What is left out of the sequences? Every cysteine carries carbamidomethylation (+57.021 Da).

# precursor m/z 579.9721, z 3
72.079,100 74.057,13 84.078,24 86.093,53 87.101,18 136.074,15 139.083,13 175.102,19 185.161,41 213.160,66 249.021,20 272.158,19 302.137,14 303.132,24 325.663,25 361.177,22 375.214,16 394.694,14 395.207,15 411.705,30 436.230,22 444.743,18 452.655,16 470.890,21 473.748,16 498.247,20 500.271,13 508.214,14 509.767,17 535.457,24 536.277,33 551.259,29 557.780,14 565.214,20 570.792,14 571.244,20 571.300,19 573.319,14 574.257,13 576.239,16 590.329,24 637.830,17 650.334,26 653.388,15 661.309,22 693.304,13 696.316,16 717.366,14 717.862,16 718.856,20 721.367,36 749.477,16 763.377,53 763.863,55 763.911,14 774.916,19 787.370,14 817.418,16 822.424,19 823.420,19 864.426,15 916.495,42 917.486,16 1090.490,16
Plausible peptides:
* VLPAHSDPVTAVDFNR (prob. 99%)
Mods: none; Formula: C77H120N22O24; Matched intensity: 42%; Cleavages seen: 8 of 15; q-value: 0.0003; Protein: WD repeat-containing protein 5 (L484_016094, W9RYJ3); Protein positions: 151-166; Measured neutral mass: 1736.894 Da; Stretches of unproven order: V1-L2, P3-D7, F14-R16
Fragment matches:
mz,ion
436.230,y3
551.259,y4
650.334,y5
325.663,y5++
721.367,y6
822.424,y7
411.705,y7++
509.767,y9++
763.377,y14++
213.160,b2
817.418,b8
916.495,b9
500.271,b10-H2O++
185.161,a2
508.214,internal-PAHSD
72.079,imm V
86.093,imm L/I
823.420,y7 isotope

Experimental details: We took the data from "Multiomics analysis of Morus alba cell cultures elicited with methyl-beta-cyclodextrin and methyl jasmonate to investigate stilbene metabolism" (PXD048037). The sample is from Morus alba. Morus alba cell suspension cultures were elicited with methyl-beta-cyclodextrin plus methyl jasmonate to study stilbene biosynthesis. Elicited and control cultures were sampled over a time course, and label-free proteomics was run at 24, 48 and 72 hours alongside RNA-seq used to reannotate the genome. The sample: material: suspension culture cells; extract: total protein, phenol extraction, tryptic digest; treatment: control (unelicited); time: 72 h. For digestion, trypsin was used. The measurements used 6550 iFunnel Q-TOF LC/MS as the mass spectrometer and CID for fragmentation.